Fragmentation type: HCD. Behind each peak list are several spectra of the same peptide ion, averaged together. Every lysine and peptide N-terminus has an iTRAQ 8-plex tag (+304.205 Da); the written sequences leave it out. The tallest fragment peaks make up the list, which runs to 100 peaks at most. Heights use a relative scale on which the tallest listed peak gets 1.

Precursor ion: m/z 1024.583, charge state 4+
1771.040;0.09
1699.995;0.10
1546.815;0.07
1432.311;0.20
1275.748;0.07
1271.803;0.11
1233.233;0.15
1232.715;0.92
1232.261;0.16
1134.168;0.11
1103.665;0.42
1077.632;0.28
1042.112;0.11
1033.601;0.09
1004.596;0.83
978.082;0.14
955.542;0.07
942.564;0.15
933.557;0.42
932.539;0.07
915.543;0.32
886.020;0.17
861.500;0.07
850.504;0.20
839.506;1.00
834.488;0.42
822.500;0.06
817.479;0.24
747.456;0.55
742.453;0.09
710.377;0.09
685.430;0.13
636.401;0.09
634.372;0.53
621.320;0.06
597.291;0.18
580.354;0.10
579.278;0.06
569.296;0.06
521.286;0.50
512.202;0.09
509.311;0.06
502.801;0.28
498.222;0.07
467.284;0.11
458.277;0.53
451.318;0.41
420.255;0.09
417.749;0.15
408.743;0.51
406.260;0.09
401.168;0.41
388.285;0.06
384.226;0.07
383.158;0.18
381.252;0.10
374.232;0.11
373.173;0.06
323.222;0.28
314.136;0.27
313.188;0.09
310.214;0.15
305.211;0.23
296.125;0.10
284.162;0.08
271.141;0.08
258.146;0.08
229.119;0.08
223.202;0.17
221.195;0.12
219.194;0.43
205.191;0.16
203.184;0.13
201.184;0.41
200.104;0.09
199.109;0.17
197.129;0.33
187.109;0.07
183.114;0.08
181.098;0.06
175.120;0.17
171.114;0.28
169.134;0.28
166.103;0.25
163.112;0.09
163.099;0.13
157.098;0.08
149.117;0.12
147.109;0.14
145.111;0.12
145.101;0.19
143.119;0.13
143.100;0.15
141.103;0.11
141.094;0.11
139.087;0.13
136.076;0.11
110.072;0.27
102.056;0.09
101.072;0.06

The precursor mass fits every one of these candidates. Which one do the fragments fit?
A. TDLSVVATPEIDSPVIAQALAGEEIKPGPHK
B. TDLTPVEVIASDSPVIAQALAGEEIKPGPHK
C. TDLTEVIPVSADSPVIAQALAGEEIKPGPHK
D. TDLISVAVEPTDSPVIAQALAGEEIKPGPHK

TDLISVAVEPTDSPVIAQALAGEEIKPGPHK, choice D.

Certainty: almost certain
Ions assigned: 101.072 is Imm-Q; 102.056 is Imm-E; 110.072 is Imm-H; 143.119 is int(VA-CO); 169.134 is int(PV-CO); 171.114 is int(VA); 181.098 is int(PT-H2O); 187.109 is int(SV); 197.129 is int(PV); 199.109 is int(PT); 200.104 is int(AQ); 229.119 is int(DL); 258.146 is int(SVA); 271.141 is int(AQA); 284.162 is int(SPV); 296.125 is int(PTD-H2O); 305.211 is cleaved tag; 310.214 is int(PVI); 313.188 is int(IAQ); 314.136 is int(PTD); 381.252 is int(PVIA); 384.226 is int(IAQA); 401.168 is int(PTDS); 406.260 is b1; 420.255 is y5²⁺; 451.318 is y1; 498.222 is int(PTDSP); 509.311 is int(PVIAQ); 521.286 is b2; 580.354 is int(PVIAQA); 597.291 is int(PTDSPV); 634.372 is b3; 636.401 is y6²⁺; 685.430 is y3; 742.453 is y4; 747.456 is b4; 834.488 is b5; 839.506 is y5; 850.504 is y10²⁺; 886.020 is y11²⁺; 915.543 is b6-H2O; 933.557 is b6; 942.564 is y12²⁺; 978.082 is y13²⁺; 1004.596 is b7; 1033.601 is y14-NH3²⁺; 1042.112 is y14²⁺; 1077.632 is y15²⁺; 1103.665 is b8; 1134.168 is y16²⁺; 1232.715 is b9; 1271.803 is y6; 1275.748 is y19²⁺; 1432.311 is y22²⁺; 1699.995 is y10; 1771.040 is y11